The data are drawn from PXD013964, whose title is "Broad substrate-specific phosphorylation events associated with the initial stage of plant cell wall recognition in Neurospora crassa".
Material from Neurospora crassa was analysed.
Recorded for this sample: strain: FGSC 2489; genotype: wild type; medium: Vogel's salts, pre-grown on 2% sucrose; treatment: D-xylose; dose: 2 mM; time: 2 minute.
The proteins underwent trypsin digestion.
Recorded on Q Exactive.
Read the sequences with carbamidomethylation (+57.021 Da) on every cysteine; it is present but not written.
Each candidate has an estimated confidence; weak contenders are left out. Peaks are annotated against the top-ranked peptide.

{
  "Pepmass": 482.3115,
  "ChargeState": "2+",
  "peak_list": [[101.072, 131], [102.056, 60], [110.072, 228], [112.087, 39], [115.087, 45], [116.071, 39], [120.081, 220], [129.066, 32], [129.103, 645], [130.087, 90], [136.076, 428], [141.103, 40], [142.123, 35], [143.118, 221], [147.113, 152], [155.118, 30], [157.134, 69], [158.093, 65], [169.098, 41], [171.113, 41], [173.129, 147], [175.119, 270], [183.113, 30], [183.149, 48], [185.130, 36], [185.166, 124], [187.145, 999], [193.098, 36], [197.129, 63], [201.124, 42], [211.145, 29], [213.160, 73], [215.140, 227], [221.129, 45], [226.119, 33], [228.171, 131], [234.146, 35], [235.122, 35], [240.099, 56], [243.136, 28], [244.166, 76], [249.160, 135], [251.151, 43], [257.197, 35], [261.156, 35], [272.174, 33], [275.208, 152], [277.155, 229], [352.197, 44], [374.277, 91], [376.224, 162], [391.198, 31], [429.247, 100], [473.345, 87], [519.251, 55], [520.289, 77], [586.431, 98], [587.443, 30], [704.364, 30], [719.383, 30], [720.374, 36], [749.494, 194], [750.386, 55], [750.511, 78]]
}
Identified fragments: y1-H2O+ at 129.10 | y1-NH3+ at 130.09 | imm(Y) at 136.08 | y1+ at 147.11 | a2+ at 187.15 | b2-H2O+ at 197.13 | b2+ at 215.14 | y2-H2O+ at 257.20 | y2+ at 275.21 | y3+ at 374.28 | int. YLV at 376.22 | y4+ at 473.35 | y5+ at 586.43 | y6+ at 749.49
Peptide call: TLYLVVKK
Assignment confidence: very likely, 90%
Chemical formula: C47H82N10O11 | Calculated monoisotopic mass: 962.6165 Da | Intensity explained: 48% | Backbone bonds with an ion: 6 of 7 | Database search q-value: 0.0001 | Protein: Large ribosomal subunit protein mL46 (mrpl17, Q7S1Z3) | Residues: 237-244 | Observed mass: 962.608 Da | Order taken from the database: T1-L2